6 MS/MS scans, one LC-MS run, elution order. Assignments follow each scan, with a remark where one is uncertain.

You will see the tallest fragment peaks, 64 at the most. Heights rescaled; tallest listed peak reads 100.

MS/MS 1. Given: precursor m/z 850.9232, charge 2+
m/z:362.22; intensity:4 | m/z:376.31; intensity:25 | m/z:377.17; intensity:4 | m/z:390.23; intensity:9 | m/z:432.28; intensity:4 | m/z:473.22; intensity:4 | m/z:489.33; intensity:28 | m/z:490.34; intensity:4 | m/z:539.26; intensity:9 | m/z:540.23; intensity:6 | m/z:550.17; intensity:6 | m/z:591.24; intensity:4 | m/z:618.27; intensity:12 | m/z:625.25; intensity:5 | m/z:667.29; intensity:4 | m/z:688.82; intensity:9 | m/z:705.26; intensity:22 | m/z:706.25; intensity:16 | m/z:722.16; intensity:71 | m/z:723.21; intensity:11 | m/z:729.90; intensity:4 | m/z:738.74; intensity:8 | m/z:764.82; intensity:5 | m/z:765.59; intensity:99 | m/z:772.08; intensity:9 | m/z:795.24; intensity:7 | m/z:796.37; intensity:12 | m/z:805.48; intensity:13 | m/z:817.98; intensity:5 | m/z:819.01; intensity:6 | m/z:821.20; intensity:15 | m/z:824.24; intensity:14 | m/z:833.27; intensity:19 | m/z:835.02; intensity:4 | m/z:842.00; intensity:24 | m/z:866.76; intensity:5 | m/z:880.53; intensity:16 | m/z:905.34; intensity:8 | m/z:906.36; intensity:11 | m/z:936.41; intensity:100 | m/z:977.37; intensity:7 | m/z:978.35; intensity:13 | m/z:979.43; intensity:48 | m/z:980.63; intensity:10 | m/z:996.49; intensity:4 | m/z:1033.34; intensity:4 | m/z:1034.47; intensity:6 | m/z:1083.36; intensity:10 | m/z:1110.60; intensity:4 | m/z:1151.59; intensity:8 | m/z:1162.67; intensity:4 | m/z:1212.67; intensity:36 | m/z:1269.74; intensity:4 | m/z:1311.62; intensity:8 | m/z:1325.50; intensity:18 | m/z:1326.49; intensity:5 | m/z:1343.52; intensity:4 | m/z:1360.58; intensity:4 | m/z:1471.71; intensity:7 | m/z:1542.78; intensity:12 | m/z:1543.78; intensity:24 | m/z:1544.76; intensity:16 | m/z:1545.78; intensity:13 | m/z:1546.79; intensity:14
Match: (tmt)-C(cam)C(cam)GDVDFEIK(tmt), very high
Bonds covered: 8 of 9
Protein: Phospholipid scramblase 1 (PLSCR1, O15162)
Neutral mass: 1699.832 Da
Order not fixed by the main ion series: G3-D4
Annotation:
376.31,y1 +K(tmt)
489.33,y2 +I
618.27,y3 +E
765.59,y4 +F
880.53,y5 +D
979.43,y6 +V
1151.59,y8 +GD
1311.62,y9 +C(cam)
390.23,b1 +(tmt)-C(cam)
550.17,b2 +C(cam)
722.16,b4 +GD
821.20,b5 +V
936.41,b6 +D
1083.36,b7 +F
1212.67,b8 +E
1325.50,b9 +I
362.22,a1
842.00,precursor-H2O²⁺
377.17,y1 isotope
723.21,b4 isotope
1326.49,b9 isotope

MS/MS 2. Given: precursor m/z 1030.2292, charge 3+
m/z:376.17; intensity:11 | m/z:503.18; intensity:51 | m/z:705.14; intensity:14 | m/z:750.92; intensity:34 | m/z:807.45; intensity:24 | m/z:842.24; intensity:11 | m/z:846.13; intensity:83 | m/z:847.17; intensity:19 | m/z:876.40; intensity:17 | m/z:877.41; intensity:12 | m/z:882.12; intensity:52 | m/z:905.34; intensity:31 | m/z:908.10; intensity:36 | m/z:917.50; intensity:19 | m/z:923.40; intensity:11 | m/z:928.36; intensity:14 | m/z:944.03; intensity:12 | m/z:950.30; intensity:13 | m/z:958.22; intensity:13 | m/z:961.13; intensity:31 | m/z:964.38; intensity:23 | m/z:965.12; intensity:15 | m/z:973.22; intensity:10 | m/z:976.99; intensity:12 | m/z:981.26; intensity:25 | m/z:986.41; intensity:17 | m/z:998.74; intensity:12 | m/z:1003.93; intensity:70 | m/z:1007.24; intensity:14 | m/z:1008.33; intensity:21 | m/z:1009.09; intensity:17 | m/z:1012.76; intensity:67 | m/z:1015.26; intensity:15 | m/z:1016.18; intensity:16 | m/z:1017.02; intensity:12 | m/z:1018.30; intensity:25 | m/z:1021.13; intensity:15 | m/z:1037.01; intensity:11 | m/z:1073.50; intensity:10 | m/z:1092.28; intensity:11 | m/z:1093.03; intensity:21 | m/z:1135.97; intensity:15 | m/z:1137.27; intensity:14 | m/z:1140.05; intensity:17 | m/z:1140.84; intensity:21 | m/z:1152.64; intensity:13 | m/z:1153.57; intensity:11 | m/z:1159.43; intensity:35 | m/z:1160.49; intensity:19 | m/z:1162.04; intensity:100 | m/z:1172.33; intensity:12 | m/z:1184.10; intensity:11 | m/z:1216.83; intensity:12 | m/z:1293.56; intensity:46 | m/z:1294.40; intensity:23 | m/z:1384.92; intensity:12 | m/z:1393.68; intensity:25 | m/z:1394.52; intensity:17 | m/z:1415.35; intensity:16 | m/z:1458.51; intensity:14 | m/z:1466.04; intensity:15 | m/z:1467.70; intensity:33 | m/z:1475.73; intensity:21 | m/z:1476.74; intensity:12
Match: SEIDNVK(tmt)K(tmt)QISNLQQSISDAEQR, high
Bonds covered: 9 of 22
Protein: Keratin, type II cytoskeletal 1 (KRT1, P04264)
Neutral mass: 3087.666 Da
Order not fixed by the main ion series: S1-D4, N5-Q9, S11-N12, L13-Q15, S18-D19, A20-E21, Q22-R23
Annotation:
503.18,y4
705.14,y6 +SD
905.34,y8 +SI
1475.73,y13
882.12,y19³⁺
750.92,b9²⁺
807.45,b10²⁺ +I
908.10,b12²⁺ +SN
1093.03,b15²⁺ +LQQ
1135.97,b16²⁺ +S
1293.56,b19²⁺ +ISD
1393.68,b21²⁺ +AE
1384.92,b21-H2O²⁺
1476.74,y13 isotope

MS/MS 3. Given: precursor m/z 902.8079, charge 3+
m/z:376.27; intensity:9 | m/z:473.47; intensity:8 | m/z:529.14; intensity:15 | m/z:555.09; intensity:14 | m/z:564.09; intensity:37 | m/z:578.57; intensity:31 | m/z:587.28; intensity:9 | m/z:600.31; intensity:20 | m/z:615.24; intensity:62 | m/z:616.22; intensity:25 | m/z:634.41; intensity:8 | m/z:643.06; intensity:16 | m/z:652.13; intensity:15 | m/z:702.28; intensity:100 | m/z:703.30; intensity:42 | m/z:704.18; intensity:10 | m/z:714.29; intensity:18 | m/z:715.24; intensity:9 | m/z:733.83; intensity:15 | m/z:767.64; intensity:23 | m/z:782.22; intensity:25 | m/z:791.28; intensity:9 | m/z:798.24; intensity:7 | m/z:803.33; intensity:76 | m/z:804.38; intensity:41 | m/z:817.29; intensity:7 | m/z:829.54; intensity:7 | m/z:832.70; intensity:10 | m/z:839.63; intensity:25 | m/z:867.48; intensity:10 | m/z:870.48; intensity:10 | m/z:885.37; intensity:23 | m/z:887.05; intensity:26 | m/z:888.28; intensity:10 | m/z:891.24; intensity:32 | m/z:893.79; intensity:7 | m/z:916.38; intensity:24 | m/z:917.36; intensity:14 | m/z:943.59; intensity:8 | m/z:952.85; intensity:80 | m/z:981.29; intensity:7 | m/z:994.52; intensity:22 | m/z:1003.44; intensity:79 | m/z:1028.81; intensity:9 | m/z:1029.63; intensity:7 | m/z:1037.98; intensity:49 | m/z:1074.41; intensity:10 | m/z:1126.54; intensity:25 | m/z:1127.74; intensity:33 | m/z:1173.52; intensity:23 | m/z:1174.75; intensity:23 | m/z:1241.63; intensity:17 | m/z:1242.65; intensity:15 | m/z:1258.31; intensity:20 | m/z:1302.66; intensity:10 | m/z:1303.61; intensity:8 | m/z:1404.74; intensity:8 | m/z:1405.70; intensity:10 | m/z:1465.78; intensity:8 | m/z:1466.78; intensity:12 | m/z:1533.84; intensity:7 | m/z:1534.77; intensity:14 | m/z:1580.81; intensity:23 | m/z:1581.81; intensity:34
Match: (tmt)-VSLANSN(deam)GTVEYDPLLTSPETLR, high
Bonds covered: 12 of 22
Protein: Copper-transporting ATPase 1 (ATP7A, Q04656)
Neutral mass: 2705.402 Da
Order not fixed by the main ion series: V1-A4, S6-G8, P19-R23
Annotation:
615.24,y5
702.28,y6 +S
803.33,y7 +T
1126.54,y10 +PLL
1241.63,y11 +D
1404.74,y12 +Y
1533.84,y13 +E
767.64,y13²⁺
817.29,y14²⁺ +V
867.48,y15²⁺ +T
600.31,b4
714.29,b5 +N
1074.41,b9
1173.52,b10 +V
1302.66,b11 +E
652.13,b11²⁺
1465.78,b12 +Y
733.83,b12²⁺
1580.81,b13 +D
791.28,b13²⁺
839.63,b14²⁺ +P
1003.44,b17²⁺ +LLT
943.59,b16-H2O²⁺
887.05,b15-H2O²⁺ or y16-H2O²⁺
916.38,y8 or b7
616.22,y5 isotope
703.30,y6 isotope
715.24,b5 isotope
804.38,y7 isotope
1242.65,y11 isotope
1303.61,b11 isotope

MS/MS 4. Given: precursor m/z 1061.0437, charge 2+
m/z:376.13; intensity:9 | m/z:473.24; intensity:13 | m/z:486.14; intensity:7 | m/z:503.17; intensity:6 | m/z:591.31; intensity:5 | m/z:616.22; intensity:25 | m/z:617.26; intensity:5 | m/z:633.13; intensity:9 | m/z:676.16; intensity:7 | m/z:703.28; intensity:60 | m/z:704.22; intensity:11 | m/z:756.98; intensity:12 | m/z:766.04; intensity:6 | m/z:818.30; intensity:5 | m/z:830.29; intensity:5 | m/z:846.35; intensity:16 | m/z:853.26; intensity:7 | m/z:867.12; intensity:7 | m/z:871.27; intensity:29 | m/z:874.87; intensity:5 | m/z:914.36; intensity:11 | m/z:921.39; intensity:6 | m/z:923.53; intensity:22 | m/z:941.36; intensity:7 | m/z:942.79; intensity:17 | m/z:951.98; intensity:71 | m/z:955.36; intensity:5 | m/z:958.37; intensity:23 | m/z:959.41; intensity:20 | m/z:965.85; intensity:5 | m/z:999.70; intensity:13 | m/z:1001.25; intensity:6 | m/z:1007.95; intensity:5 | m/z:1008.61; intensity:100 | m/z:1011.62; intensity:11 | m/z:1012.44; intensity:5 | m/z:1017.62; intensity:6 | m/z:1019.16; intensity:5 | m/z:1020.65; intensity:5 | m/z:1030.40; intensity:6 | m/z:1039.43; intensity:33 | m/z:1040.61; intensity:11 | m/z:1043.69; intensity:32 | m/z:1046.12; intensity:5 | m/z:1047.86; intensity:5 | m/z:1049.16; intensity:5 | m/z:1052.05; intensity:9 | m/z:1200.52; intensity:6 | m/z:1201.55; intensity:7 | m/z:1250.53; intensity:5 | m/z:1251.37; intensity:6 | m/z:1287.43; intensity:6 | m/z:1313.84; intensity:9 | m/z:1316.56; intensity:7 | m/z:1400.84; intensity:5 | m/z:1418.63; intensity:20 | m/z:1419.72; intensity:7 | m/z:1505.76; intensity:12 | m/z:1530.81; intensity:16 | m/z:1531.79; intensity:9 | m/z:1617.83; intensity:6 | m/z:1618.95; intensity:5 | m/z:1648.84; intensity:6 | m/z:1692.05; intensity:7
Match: (tmt)-EGSLSPASVGSDTLSDLGIS, very high
Bonds covered: 9 of 19
Protein: Acetyl-CoA carboxylase 1 (ACACA, Q13085)
Neutral mass: 2120.073 Da
Order not fixed by the main ion series: E1-S3, P6-A7, V9-S11, T13-L14, D16-S20
Annotation:
591.31,y6
1250.53,y13
1418.63,y15 +PA
1505.76,y16 +S
503.17,b3 +(tmt)-EGS
616.22,b4 +L
703.28,b5 +S
871.27,b7 +PA
958.37,b8 +S
1201.55,b11 +VGS
1316.56,b12 +D
1530.81,b14 +TL
1617.83,b15 +S
853.26,b7-H2O
941.36,b8-NH3
1039.43,b9-H2O
1052.05,precursor-H2O²⁺
617.26,b4 isotope
1040.61,b9-H2O isotope
1419.72,y15 isotope
1531.79,b14 isotope
1618.95,b15 isotope

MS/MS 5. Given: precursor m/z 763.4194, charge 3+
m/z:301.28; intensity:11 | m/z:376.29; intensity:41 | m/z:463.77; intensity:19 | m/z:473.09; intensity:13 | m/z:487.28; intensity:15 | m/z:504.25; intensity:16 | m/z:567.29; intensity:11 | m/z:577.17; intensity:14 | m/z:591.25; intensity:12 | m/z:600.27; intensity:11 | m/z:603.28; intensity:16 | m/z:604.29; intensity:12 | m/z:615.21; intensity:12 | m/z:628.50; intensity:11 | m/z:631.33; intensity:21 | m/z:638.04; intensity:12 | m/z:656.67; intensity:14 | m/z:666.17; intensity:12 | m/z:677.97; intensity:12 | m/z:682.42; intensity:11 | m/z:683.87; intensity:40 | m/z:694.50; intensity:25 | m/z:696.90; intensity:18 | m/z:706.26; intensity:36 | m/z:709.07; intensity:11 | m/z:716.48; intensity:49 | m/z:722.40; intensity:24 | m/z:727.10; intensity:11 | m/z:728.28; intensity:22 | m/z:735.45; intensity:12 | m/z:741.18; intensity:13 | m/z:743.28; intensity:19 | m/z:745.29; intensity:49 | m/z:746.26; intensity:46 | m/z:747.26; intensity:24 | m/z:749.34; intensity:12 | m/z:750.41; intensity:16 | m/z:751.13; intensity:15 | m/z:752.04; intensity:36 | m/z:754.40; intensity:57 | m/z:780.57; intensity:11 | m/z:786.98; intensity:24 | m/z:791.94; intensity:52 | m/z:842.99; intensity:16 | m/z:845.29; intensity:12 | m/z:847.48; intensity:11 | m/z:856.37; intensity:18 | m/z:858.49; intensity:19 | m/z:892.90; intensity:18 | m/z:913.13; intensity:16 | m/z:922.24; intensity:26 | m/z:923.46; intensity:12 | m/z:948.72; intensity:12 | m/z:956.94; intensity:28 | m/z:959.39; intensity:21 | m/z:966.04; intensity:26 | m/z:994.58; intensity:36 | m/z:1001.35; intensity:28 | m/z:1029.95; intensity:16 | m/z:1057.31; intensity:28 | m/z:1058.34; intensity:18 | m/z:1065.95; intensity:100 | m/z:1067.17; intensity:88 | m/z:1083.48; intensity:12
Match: (tmt)-AYLESEVAISEELVQK(tmt), carrying a sodium ion in place of a proton (+21.982 Da) at an undetermined site, high
Protein: Reticulon-4 (RTN4, Q9NQC3)
Neutral mass: 2287.236 Da
Annotation:
376.29,y1 +K(tmt)
504.25,y2 +Q
716.48,y4 +LV
845.29,y5 +E
1083.48,y7 +SE(na)
683.87,y10²⁺ +VAI
791.94,y12²⁺ +SE
856.37,y13²⁺ +E
913.13,y14²⁺ +L
994.58,y15²⁺ +Y
301.28,b1 +(tmt)-A
577.17,b3 +YL
706.26,b4 +E
922.24,b6 +SE
722.40,b11²⁺
786.98,b12²⁺ +E
892.90,b14²⁺ +LV
956.94,b15²⁺ +Q
487.28,y2-NH3
603.28,y3 or b9²⁺

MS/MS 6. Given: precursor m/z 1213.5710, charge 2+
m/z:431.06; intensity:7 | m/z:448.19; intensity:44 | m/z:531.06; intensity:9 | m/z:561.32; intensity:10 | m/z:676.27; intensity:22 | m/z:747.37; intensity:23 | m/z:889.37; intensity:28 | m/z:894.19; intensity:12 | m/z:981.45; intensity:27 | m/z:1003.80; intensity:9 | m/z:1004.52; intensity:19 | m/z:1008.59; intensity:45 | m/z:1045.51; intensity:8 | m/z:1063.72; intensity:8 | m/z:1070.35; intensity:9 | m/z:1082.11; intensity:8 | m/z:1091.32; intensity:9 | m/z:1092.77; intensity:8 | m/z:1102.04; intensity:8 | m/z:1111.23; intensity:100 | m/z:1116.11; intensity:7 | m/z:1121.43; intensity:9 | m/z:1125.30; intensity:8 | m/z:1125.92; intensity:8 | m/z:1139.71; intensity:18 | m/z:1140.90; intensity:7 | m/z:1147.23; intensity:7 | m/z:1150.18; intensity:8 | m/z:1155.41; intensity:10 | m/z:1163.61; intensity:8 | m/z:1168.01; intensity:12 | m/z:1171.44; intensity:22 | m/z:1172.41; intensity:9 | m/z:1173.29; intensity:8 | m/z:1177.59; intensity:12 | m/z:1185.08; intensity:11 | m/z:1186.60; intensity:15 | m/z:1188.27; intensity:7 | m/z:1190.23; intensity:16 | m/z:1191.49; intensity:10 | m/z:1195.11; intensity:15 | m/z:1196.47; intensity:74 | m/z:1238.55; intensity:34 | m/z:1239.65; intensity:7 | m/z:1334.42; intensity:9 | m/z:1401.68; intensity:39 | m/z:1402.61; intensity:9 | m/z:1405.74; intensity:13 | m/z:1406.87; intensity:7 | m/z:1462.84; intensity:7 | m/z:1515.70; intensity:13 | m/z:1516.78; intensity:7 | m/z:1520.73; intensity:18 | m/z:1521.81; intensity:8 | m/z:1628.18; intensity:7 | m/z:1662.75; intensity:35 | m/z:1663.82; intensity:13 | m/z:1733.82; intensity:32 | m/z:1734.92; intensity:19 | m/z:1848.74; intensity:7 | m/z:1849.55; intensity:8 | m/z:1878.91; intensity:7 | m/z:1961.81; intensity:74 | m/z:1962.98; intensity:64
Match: (tmt)-ETASGDVDSFYNFADIQM(ox)GI as its M+1 isotope, moderate; or (tmt)-ETASGDVDSFYNFADIQ(deam)M(ox)GI, very low
Protein: Protein XRP2 (RP2, O75695)
Neutral mass: 2425.127 Da (M+1 peak)
Annotation (top candidate):
889.37,b7
1004.52,b8 +D
1238.55,b10 +SF
1401.68,b11 +Y
1515.70,b12 +N
1662.75,b13 +F
1733.82,b14 +A
1848.74,b15 +D
1961.81,b16 +I
1239.65,b10 isotope
1402.61,b11 isotope
1516.78,b12 isotope
1663.82,b13 isotope
1734.92,b14 isotope
1849.55,b15 isotope
1962.98,b16 isotope

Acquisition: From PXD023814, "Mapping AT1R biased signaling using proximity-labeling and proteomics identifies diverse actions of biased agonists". The sample material stems from Homo sapiens. Sample details: material: cells (streptavidin-enriched proximity-labeled proteins); genotype: doxycycline-inducible AT1R-APEX overexpression; extract: biotin-streptavidin enrichment; method: TMT multiplexed labeling, Orbitrap. Digestion was done with trypsin. MS/MS fragmentation: CID. Fragment m/z values are accurate only to about 0.5.